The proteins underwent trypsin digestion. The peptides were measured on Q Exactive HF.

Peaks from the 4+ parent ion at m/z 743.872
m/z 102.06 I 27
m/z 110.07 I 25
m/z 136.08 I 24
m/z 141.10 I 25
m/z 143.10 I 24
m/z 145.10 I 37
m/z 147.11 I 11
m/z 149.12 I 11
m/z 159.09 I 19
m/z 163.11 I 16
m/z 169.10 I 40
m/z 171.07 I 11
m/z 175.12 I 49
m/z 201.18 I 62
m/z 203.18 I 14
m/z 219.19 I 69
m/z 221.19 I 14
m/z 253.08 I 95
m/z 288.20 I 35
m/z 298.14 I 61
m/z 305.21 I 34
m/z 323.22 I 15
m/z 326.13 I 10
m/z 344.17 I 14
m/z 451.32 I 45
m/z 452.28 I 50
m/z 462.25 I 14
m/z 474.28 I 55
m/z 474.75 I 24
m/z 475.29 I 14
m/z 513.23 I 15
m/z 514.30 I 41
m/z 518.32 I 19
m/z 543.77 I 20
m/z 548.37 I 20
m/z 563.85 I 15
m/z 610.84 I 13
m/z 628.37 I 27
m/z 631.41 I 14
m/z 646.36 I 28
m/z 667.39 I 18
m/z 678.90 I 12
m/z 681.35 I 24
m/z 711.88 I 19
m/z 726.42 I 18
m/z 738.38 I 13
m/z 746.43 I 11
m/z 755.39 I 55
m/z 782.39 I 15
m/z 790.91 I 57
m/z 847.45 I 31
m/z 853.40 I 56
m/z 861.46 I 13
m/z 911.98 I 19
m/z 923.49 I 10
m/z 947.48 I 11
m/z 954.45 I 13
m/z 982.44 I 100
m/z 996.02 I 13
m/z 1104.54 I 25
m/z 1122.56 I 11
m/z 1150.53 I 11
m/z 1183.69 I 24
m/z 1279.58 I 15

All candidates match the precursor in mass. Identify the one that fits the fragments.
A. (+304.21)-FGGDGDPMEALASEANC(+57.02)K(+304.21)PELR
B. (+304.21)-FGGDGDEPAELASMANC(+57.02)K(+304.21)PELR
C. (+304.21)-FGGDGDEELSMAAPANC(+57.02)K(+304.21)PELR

Option B: (+304.21)-FGGDGDEPAELASMANC(+57.02)K(+304.21)PELR.

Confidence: 99%
Peak assignments:
| m/z | ion |
|---|---|
| 175.12 | y1 |
| 288.20 | y2 |
| 514.30 | y4 |
| 610.84 | y7(2+) |
| 646.36 | y8(2+) |
| 711.88 | y9(2+) |
| 755.39 | y10(2+) |
| 790.91 | y11(2+) |
| 847.45 | y12(2+) |
| 911.98 | y13(2+) |
| 947.48 | y14(2+) |
| 996.02 | y15(2+) |
| 452.28 | b1 |
| 681.35 | b4 |
| 738.38 | b5 |
| 853.40 | b6 |
| 982.44 | b7 |
| 1150.53 | b9 |
| 1279.58 | b10 |
| 782.39 | y11-NH3(2+) |
| 954.45 | a7 |
| 298.14 | EPA internal |
| 102.06 | imm E |